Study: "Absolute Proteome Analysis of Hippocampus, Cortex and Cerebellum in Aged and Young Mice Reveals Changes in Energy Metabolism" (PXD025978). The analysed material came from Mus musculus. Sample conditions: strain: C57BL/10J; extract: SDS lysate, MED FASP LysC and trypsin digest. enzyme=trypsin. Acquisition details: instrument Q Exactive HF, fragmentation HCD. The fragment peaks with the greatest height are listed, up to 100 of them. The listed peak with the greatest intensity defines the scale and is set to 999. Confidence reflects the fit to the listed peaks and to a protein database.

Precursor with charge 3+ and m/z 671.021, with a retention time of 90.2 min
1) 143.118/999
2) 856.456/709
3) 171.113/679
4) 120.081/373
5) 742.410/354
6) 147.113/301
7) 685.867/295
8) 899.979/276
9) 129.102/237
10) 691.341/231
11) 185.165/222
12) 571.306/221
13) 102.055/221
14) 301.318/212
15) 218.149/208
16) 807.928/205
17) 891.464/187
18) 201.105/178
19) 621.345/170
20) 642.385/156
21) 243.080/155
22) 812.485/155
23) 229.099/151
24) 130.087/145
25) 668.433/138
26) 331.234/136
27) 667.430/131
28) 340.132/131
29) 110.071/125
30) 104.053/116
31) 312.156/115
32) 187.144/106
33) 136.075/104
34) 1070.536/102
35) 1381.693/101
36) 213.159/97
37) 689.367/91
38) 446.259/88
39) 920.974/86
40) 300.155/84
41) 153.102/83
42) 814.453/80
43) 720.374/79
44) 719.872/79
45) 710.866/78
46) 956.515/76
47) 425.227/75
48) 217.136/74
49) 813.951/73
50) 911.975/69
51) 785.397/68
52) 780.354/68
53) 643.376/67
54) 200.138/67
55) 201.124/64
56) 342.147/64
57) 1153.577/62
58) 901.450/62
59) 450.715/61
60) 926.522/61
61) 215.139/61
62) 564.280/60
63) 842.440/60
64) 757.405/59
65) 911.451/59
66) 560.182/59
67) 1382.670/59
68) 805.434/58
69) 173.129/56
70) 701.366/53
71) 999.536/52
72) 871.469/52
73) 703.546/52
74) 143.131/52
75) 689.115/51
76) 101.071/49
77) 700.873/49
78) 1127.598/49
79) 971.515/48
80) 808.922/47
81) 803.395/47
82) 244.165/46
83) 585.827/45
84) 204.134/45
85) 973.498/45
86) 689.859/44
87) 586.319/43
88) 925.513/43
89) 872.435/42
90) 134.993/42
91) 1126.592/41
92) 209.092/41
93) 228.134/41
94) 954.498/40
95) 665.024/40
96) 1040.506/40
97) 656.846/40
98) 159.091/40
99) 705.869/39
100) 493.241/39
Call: GLEPMLEASRN(+0.98)GLPVDIAK
Chance of being right: 90%
Molecular formula: C87H147N23O29S | Calculated mass: 2010.0456 Da | Backbone bonds with an ion: 13 of 18 | Protein match: Coiled-coil and C2 domain-containing protein 1A (Cc2d1a, Q8K1A6) | Position in protein: 522-540 | Organism: Mus musculus
Assigned peaks:
mz,ion
102.055,imm E
104.053,imm M
129.102,y1-H2O
130.087,y1-NH3
143.118,a2
147.113,y1
153.102,b2-H2O
171.113,b2
200.138,y2-H2O
201.105,internal PM-CO
201.124,y2-NH3
218.149,y2
229.099,internal PM
300.155,b3
312.156,internal PVD
331.234,y3
446.259,y4
571.306,y16+++
585.827,y11++
621.345,y12++
642.385,y6
665.024,p-H2O+++
685.867,y13++
742.410,y14++
807.928,y15++
812.485,y8
856.456,y16++
911.975,y17-H2O++
920.974,y17++